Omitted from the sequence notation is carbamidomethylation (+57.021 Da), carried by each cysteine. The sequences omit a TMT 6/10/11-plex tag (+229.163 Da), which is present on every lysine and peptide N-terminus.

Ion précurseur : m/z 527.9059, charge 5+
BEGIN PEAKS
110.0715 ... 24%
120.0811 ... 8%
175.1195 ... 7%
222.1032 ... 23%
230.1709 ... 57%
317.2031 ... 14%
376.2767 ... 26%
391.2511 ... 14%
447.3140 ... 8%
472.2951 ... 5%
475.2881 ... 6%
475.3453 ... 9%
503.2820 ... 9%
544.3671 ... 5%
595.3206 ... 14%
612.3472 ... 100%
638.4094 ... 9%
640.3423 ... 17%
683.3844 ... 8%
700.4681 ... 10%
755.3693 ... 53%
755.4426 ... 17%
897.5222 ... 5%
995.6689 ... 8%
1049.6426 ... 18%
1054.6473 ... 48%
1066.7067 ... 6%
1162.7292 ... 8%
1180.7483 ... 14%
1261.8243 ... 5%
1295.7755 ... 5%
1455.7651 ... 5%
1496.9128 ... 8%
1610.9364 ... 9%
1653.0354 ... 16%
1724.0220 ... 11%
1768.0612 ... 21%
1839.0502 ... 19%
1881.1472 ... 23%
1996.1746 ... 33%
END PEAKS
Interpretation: SWHDIDKDNAKYVK
Conf.: 0.99
Modifications: only the fixed ones; Monoisotopic mass: 2634.4941 Da; Organism: Homo sapiens; Observed mass: 2634.493 Da
Fragment ions: [(110.0715, "imm. H"), (230.1709, "whole tag"), (317.2031, "b1"), (376.2767, "y1"), (475.2881, "a2"), (475.3453, "y2"), (503.2820, "b2"), (612.3472, "a3"), (638.4094, "y3"), (640.3423, "b3"), (755.3693, "b4"), (995.6689, "y4"), (1066.7067, "y5"), (1180.7483, "y6"), (1295.7755, "y7"), (1455.7651, "b8"), (1653.0354, "y8"), (1768.0612, "y9"), (1881.1472, "y10"), (1996.1746, "y11")]

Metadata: Biological source: Homo sapiens. Sample details: strain: iPSC line with NKX2-1 GFP and SFTPC tdTomato reporters; material: iPSC-derived alveolar epithelial type 2 cells; genotype: doxycycline-inducible KRAS G12D in AAVS1; extract: whole proteome; tmt mix: doxycycline vs vehicle. The protease here was trypsin. Spectra from Q Exactive HF-X. Multiply charged fragments may be listed at their singly charged m/z, since the data were charge-deconvoluted.